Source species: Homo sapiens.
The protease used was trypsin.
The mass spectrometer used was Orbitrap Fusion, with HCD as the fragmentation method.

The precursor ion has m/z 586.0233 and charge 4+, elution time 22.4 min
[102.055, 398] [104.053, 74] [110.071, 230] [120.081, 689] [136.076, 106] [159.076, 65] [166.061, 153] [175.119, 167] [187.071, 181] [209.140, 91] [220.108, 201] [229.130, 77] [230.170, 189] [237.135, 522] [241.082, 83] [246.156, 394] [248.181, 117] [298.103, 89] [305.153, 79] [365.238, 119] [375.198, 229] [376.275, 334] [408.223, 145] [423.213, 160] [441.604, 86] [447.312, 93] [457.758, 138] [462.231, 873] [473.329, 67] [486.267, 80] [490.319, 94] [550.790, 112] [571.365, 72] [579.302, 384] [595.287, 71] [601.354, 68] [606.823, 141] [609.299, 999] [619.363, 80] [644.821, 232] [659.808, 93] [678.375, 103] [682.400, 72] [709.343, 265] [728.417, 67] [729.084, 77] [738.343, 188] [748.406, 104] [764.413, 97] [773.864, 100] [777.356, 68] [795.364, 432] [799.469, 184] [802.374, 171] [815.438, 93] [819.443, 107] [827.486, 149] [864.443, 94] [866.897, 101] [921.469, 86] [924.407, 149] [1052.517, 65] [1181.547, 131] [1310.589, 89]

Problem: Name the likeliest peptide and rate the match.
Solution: (tmt)-VHWYVGEGMEEGEFSEAR, 0.99

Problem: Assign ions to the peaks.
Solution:
102.055,Imm-E
104.053,Imm-M
110.071,Imm-H
120.081,Imm-F
136.076,Imm-Y
159.076,int GE-28
175.119,y1
187.071,int GE
229.130,y2-17
230.170,intact tag
246.156,y2
305.153,y5(2+)
375.198,y3
408.223,b4(2+)
457.758,b5(2+)
462.231,y4
486.267,b6(2+)
550.790,b7(2+)
579.302,b8(2+)
609.299,y5
644.821,b9(2+)
709.343,b10(2+)
738.343,y6
773.864,b11(2+)
777.356,y7-18
795.364,y7
802.374,b12(2+)
815.438,b4
866.897,b13(2+)
924.407,y8

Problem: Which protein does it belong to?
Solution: Tubulin alpha-1A chain (TUBA1A, Q71U36), residues 405 to 422; it is shared, with other genes numbering 6.